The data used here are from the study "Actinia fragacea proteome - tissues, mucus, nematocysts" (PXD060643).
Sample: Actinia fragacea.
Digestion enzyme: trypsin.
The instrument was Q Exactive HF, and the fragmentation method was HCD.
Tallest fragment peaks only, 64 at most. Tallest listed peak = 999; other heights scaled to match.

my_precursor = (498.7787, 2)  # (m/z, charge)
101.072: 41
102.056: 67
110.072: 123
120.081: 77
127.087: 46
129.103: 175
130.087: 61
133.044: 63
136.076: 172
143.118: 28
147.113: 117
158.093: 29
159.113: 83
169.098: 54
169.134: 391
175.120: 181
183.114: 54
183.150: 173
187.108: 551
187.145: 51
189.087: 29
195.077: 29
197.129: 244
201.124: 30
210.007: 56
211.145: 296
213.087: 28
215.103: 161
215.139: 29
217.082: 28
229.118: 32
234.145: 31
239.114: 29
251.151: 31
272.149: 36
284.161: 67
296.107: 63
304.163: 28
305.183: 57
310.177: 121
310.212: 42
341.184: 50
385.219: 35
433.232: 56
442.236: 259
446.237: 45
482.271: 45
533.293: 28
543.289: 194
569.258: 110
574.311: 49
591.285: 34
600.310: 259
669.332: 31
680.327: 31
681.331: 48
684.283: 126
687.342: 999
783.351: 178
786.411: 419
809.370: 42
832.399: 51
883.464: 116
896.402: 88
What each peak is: 175.120: y1, 446.237: y4, 543.289: y5, 272.149: y5²⁺, 600.310: y6, 687.342: y7, 786.411: y8, 883.464: y9, 442.236: y9²⁺, 211.145: b2, 310.212: b3, 158.093: y1-NH3, 669.332: y7-H2O, 433.232: y9-H2O²⁺, 183.150: a2, 159.113: internal VS-CO, 169.098: internal VS-H2O, 169.134: internal PV-CO, 187.108: internal VS, 197.129: internal PV, 284.161: internal PVS, 341.184: internal PVSG
Best candidate: LPVSGPPSSR, 0.99
Molecular formula: C43H73N13O14
Monoisotopic mass: 995.5400 Da
Explained intensity: 63%
Measured neutral mass: 995.543 Da
Order not shown by the fragments: P7-S9